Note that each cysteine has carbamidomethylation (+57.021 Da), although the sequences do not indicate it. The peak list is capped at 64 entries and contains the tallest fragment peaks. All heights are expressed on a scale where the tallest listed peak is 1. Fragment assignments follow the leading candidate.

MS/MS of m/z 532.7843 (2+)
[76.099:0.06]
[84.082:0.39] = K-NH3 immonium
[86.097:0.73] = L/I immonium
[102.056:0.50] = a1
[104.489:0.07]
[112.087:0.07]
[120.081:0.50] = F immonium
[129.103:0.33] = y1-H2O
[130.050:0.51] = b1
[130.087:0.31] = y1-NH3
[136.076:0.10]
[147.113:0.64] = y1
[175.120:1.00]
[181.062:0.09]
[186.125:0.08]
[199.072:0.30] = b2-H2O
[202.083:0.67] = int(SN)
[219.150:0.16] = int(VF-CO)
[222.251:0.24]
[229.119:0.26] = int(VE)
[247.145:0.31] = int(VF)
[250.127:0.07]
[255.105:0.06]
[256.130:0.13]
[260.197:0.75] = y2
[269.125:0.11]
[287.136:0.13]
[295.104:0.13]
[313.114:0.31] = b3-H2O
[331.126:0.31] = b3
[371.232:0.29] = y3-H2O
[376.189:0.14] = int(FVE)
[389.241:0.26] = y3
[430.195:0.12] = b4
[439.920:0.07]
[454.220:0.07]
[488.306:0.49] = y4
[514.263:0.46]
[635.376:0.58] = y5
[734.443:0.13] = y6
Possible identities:
#1 [Acetyl]-SSNVFVELK, 99%
PTMs: acetylation on the N-terminus | Bonds covered: 7 of 8 | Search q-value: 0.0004 | Observed mass: 1063.554 Da | Order not shown by the fragments: S2-N3

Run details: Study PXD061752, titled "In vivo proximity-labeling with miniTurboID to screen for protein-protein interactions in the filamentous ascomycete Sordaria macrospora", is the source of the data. Sample source (organism): Sordaria macrospora. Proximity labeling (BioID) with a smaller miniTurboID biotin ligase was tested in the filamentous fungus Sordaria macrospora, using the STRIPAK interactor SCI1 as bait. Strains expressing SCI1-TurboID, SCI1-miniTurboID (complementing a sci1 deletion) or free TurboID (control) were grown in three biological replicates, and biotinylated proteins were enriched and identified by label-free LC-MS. Mycelium grown 3 days in BMM, biotin pulse; lysis, Strep-Tactin affinity capture of biotinylated proteins, SDS-PAGE, in-gel trypsin digestion, C18 StageTips; nanoLC C18 on Q Exactive HF, data-dependent top10 HCD; MaxQuant LFQ. Conditions of this sample: material: mycelium, biotin affinity-enriched proteins; medium: Biomalt maize medium. The protein sample was treated with trypsin for digestion. Instrument of acquisition: Q Exactive HF. The peak lists were processed by MaxQuant, which moves fragments of known charge to their 1+ m/z.